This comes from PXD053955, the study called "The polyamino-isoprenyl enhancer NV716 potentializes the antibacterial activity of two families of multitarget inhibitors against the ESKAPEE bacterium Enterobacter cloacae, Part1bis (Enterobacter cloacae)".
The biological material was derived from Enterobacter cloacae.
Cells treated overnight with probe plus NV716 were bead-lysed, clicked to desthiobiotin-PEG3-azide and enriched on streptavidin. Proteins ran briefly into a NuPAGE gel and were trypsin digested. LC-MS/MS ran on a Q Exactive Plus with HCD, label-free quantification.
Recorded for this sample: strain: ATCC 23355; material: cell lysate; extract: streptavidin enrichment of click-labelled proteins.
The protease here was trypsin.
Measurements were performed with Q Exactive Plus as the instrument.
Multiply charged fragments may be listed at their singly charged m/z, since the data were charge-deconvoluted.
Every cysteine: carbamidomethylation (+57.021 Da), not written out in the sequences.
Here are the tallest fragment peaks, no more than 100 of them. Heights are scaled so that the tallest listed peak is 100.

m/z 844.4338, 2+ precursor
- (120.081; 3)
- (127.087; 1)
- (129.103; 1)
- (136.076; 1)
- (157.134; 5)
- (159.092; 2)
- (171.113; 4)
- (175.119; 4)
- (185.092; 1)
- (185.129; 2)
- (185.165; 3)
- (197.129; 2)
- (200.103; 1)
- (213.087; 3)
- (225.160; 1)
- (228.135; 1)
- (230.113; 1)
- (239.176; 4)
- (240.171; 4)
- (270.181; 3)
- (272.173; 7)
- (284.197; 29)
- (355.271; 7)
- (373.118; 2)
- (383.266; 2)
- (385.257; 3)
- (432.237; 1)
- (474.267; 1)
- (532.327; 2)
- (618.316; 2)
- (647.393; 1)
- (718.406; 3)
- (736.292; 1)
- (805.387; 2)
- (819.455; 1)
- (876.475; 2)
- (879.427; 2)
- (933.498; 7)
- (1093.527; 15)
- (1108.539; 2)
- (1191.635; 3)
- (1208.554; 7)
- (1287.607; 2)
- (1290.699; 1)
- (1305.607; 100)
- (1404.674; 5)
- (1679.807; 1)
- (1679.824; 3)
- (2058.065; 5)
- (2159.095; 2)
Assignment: LGLVPDCGGTWFLPR 99%
Modifications: only the fixed ones; Formula: C78H118N20O20S; Calculated mass: 1686.8552 Da; Precursor error: -1.3 ppm; Explained intensity: 81%; Bond coverage: 13 of 14; Measured neutral mass: 1686.853 Da; Stretches of unproven order: L1-G2
Matched peaks: 175.12: y1; 272.17: y2; 385.26: y3; 532.33: y4; 718.41: y5; 819.46: y6; 876.48: y7; 933.50: y8; 1093.53: y9; 1208.55: y10; 1305.61: y11; 1404.67: y12; 171.11: b2; 284.20: b3; 383.27: b4; 1287.61: y11-H2O; 355.27: a4; 185.09: internal-PD-CO; 197.13: internal-VP; 213.09: internal-PD; 270.18: internal-GLV; 373.12: internal-PDC; 120.08: F immonium; 159.09: W immonium